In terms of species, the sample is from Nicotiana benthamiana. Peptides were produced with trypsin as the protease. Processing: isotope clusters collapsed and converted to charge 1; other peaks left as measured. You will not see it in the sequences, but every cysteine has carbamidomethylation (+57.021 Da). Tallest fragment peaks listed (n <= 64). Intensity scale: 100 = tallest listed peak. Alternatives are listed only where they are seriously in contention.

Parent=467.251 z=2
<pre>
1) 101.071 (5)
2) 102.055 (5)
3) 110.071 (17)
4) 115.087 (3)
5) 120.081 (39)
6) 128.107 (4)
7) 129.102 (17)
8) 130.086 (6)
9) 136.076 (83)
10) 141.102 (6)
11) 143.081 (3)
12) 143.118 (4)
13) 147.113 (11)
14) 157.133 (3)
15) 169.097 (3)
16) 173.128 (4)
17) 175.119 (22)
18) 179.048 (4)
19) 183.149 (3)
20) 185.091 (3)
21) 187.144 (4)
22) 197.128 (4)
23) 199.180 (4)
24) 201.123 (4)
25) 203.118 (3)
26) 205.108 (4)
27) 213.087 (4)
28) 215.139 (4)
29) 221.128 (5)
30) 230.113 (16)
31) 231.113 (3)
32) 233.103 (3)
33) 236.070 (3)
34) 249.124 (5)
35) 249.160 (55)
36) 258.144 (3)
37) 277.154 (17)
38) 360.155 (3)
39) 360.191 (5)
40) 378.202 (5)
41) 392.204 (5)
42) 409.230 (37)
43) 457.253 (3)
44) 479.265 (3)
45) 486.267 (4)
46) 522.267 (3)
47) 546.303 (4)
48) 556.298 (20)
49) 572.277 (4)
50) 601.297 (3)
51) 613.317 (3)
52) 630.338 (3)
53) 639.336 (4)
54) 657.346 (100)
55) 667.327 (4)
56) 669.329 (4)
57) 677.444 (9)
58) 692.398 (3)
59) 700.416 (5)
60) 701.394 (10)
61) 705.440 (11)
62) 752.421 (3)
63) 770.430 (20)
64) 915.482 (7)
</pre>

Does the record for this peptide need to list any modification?
None to report.

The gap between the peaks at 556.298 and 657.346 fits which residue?
The residue mass of threonine (T) is 101.048, which matches the gap of 101.048.

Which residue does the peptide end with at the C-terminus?
Arginine [R].

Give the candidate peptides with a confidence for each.
YLTFPHR - 99%

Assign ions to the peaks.
110.071 immonium H | 120.081 immonium F | 136.076 immonium Y | 175.119 y1+ | 187.144 internal LT-CO | 197.128 internal LT-H2O | 215.139 internal LT | 221.128 internal TF-CO | 231.113 internal TF-H2O | 249.124 internal TF | 249.160 a2+ | 277.154 b2+ | 360.191 b3-H2O+ | 378.202 b3+ | 392.204 y3-NH3+ | 409.230 y3+ | 556.298 y4+ | 639.336 y5-H2O+ | 657.346 y5+ | 752.421 y6-H2O+ | 770.430 y6+

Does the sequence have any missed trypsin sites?
None present.

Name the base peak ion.
m/z: 657.346 | Ion: y5+ | Description: the last 5 residues (TFPHR), charge 1+

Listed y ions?
y1, y3, y4, y5 and y6.